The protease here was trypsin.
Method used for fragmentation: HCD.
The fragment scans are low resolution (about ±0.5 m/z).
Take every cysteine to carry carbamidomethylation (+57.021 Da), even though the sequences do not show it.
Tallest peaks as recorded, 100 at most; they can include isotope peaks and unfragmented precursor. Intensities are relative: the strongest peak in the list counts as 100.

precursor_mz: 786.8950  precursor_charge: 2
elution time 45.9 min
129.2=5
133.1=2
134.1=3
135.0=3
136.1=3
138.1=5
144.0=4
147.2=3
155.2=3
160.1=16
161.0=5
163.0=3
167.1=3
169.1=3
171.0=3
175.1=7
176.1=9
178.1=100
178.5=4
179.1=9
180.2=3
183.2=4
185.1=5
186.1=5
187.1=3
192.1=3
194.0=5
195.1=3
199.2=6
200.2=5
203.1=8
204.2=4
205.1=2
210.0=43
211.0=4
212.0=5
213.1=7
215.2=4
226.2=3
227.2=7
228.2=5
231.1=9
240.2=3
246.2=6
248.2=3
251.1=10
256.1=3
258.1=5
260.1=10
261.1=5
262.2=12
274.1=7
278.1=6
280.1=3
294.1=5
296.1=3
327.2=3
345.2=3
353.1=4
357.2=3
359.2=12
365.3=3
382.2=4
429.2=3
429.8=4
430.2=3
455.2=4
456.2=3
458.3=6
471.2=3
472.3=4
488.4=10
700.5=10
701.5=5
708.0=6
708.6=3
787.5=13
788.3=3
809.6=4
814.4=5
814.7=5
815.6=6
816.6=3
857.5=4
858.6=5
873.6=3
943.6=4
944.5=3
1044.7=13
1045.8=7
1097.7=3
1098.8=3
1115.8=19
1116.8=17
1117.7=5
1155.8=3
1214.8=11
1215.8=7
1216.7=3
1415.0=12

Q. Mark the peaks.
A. y(1) +R = 175.1; y(2) +S = 262.2; y(4) +LI = 488.4; y(6) +PD = 700.5; y(8) +EN = 943.6; y(9) +T = 1044.7; y(10) +A = 1115.8; y(11) +V = 1214.8; b(2) +TE = 231.1; b(3) +Q = 359.2; b(4) +V = 458.3; b(8) = 873.6; y(10)-H2O = 1097.7; b(2)-H2O = 213.1; y(6)+i = 701.5; y(8)+i = 944.5; y(9)+i = 1045.8; y(11)+i = 1215.8

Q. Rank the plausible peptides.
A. {"TEQVATENPDLISR": "99%"}

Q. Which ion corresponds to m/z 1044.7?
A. Ion: y(9). m/z: 1044.7. Corresponds to the last 9 residues (TENPDLISR), charge 1+.

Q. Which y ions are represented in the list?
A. y1, y2, y4, y6, y8, y9, y10 and y11.